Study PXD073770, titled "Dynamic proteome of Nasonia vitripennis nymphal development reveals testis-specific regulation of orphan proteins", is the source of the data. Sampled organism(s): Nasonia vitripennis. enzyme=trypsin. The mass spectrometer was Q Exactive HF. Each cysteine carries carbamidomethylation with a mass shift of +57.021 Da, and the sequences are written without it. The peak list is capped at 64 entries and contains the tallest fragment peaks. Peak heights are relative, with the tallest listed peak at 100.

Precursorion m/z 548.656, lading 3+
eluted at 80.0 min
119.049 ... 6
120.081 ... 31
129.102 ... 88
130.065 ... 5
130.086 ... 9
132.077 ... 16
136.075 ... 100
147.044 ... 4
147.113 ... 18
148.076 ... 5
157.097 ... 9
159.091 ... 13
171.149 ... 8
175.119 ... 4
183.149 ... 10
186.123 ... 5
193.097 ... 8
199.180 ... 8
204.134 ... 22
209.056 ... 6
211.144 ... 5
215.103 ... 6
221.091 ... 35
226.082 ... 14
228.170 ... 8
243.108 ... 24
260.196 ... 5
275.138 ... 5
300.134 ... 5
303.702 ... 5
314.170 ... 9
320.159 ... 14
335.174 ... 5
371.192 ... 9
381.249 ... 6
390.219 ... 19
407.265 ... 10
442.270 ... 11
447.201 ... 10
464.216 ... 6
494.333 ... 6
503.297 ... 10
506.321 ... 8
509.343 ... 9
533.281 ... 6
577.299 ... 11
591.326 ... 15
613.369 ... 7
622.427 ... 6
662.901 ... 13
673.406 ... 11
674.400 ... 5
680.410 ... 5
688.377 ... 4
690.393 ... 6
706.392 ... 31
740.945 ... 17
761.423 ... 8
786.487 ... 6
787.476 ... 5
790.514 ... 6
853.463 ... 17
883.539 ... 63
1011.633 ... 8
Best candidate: YGVVDVKPLGIIWGK (0.99)
Molecular formula: C80H126N18O19 | Share of listed intensity explained: 63% | Bonds covered: 11 of 14 | Protein's organism: Nasonia vitripennis | Measured neutral mass: 1642.946 Da | Order not fixed by the main ion series: D5-V6, G10-I11, I12-W13
Fragment matches:
119.049 ... 6 [none]
120.081 ... 31 [none]
129.102 ... 88 [y1-H2O]
130.065 ... 5 [none]
130.086 ... 9 [y1-NH3]
132.077 ... 16 [none]
136.075 ... 100 [imm(Y)]
147.044 ... 4 [none]
147.113 ... 18 [y1]
148.076 ... 5 [none]
157.097 ... 9 [int GV]
159.091 ... 13 [imm(W)]
171.149 ... 8 [none]
175.119 ... 4 [none]
183.149 ... 10 [int PL-CO]
186.123 ... 5 [y2-H2O]
193.097 ... 8 [a2]
199.180 ... 8 [none]
204.134 ... 22 [y2]
209.056 ... 6 [none]
211.144 ... 5 [int PL]
215.103 ... 6 [int VD]
221.091 ... 35 [b2]
226.082 ... 14 [none]
228.170 ... 8 [int VK]
243.108 ... 24 [none]
260.196 ... 5 [none]
275.138 ... 5 [none]
300.134 ... 5 [none]
303.702 ... 5 [none]
314.170 ... 9 [int VVD]
320.159 ... 14 [b3]
335.174 ... 5 [none]
371.192 ... 9 [int GVVD]
381.249 ... 6 [int PLGI]
390.219 ... 19 [none]
407.265 ... 10 [none]
442.270 ... 11 [y8++]
447.201 ... 10 [none]
464.216 ... 6 [none]
494.333 ... 6 [int PLGII]
503.297 ... 10 [y4]
506.321 ... 8 [y9++]
509.343 ... 9 [none]
533.281 ... 6 [none]
577.299 ... 11 [none]
591.326 ... 15 [none]
613.369 ... 7 [y11++]
622.427 ... 6 [none]
662.901 ... 13 [y12++]
673.406 ... 11 [y6]
674.400 ... 5 [none]
680.410 ... 5 [int PLGIIW]
688.377 ... 4 [none]
690.393 ... 6 [none]
706.392 ... 31 [none]
740.945 ... 17 [y14++]
761.423 ... 8 [b7]
786.487 ... 6 [y7]
787.476 ... 5 [none]
790.514 ... 6 [none]
853.463 ... 17 [none]
883.539 ... 63 [y8]
1011.633 ... 8 [y9]